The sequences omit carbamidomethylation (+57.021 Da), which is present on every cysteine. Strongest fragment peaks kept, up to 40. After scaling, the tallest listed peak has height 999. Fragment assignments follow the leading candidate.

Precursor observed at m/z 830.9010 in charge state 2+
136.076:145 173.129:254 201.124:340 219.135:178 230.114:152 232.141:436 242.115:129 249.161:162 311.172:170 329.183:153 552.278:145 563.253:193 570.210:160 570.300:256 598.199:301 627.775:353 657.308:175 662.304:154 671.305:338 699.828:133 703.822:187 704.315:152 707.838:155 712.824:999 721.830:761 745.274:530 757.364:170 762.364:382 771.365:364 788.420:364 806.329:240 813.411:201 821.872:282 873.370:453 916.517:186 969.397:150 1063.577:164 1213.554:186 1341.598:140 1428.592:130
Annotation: 219.135 = y2 +VT, 788.420 = y9, 916.517 = y10 +K, 1063.577 = y11 +F, 598.199 = b5, 745.274 = b6 +F, 873.370 = b7 +K, 1213.554 = b11, 1341.598 = b13 +GA, 671.305 = b13++, 721.830 = b14++ +T, 771.365 = b15++ +V, 201.124 = y2-H2O, 662.304 = b13-H2O++, 712.824 = b14-H2O++, 762.364 = b15-H2O++, 570.210 = a5, 230.114 = int. GAT, 242.115 = int. PGS, 329.183 = int. VGAT
ID: DGQCHFKPGSVGATVT
Conf.: 0.90
PTMs: only the fixed ones | Molecular formula: C70H109N21O24S | Mass error: +12.0 ppm | Bonds covered: 7 of 15 | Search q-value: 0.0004 | Cleavage: one end was not made by the enzyme | Residues whose order the peaks leave open: D1-H5, P8-V11, G12-A13

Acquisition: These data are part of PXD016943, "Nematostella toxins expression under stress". The sample analysed here came from Nematostella vectensis. Recorded for this sample: material: whole polyps (3 females pooled); strain: North Carolina population; treatment: control (20 °C, normal conditions). The digestion used trypsin. Fragmentation was carried out by HCD, with Q Exactive as the instrument.